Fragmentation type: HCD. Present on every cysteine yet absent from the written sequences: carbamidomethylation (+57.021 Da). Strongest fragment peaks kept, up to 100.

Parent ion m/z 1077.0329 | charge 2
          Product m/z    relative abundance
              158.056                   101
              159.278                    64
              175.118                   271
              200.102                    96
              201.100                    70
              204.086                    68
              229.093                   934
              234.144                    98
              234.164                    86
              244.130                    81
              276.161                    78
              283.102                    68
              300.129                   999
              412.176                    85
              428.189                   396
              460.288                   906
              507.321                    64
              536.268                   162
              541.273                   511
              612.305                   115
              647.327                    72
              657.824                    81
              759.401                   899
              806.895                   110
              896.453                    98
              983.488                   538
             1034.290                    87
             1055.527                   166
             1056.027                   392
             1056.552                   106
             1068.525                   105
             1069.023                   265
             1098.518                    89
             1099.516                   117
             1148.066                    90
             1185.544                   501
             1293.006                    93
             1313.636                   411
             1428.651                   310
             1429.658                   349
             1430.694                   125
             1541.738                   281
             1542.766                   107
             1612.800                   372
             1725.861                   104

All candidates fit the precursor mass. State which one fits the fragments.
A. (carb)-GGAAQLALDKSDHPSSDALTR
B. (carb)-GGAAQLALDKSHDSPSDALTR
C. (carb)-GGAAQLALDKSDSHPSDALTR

C

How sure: high
Identified fragments: b4 at 300.129, b3 at 229.093, y4 at 460.288, y7 at 759.401, y9 at 983.488, b6 at 541.273, y11 at 1185.544, y12 at 1313.636, b5 at 428.189, y15 at 1612.800, y13 M+1 at 1429.658, y13 at 1428.651, y14 at 1541.738, y1 at 175.118, prec-NH3 2+ M+1 at 1069.023, b11 at 1055.527, y10 M+1 at 1099.516, b7 at 612.305, y15 2+ at 806.895, prec-NH3 2+ at 1068.525, y16 at 1725.861, b2 at 158.056, y8 at 896.453, AQ internal at 200.102, y10 at 1098.518, DK internal at 244.130, y2 at 276.161, a3 at 201.100